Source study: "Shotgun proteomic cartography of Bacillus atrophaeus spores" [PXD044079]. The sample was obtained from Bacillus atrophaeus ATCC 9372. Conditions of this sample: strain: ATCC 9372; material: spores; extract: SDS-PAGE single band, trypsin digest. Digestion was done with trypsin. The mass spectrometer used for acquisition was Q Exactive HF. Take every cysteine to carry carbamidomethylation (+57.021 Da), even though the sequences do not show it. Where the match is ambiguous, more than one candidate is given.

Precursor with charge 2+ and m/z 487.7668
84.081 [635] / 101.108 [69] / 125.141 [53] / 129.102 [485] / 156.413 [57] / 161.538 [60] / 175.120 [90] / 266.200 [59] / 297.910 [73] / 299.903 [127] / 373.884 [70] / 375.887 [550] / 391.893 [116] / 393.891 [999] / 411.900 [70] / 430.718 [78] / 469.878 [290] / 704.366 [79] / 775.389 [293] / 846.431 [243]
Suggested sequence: KAATLDEAR
Conf.: 99%
Could also be: none
Modified residues: none; Formula: C40H71N13O15; Calculated monoisotopic mass: 973.5193 Da; Bonds covered: 4 of 8; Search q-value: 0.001; Stretches of unproven order: T4-A8
Marked peaks: 84.081 Imm-K-NH3, 101.108 a1, 175.120 y1, 704.366 y6, 775.389 y7, 846.431 y8